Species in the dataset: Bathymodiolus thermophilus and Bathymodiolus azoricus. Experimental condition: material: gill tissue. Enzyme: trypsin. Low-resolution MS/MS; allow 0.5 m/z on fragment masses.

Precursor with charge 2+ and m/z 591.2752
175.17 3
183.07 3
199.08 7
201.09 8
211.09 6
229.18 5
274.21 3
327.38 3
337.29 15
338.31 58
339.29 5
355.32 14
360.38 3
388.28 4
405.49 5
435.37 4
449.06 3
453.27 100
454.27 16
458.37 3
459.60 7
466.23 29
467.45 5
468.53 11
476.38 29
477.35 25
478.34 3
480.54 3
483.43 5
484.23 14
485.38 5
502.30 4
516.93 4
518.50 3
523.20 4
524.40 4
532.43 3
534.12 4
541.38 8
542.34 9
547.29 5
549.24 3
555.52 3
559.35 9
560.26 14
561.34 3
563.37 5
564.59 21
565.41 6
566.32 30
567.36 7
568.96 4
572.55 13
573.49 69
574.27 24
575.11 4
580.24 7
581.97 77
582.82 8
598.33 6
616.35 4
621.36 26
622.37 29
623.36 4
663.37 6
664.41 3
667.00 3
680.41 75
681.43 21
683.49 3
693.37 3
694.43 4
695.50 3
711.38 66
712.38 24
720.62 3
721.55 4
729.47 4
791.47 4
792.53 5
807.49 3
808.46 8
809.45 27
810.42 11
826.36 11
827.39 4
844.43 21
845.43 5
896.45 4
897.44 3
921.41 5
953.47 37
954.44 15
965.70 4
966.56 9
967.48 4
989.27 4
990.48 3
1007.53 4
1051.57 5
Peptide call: EVGSENIDYR
Chance of being right: 0.99
PTMs: none
Monoisotopic mass: 1180.5360 Da
Explained intensity: 54%
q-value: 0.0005
Peak assignments:
| m/z | ion |
|---|---|
| 175.17 | y1 |
| 201.09 | a2 |
| 211.09 | b2-H2O |
| 229.18 | b2 |
| 338.31 | y2 |
| 355.32 | b4-H2O |
| 453.27 | y3 |
| 454.27 | y3+i |
| 484.23 | b5-H2O |
| 485.38 | b5-H2O+i |
| 502.30 | b5 |
| 566.32 | y4 |
| 567.36 | y4+i |
| 581.97 | parent-H2O^2 |
| 598.33 | b6-H2O |
| 616.35 | b6 |
| 663.37 | y5-NH3 |
| 664.41 | y5-NH3+i |
| 680.41 | y5 |
| 681.43 | y5+i |
| 711.38 | b7-H2O |
| 729.47 | b7 |
| 791.47 | y6-H2O |
| 809.45 | y6 |
| 810.42 | y6+i |
| 826.36 | b8-H2O |
| 844.43 | b8 |
| 845.43 | b8+i |
| 896.45 | y7 |
| 953.47 | y8 |
| 954.44 | y8+i |
| 1007.53 | b9 |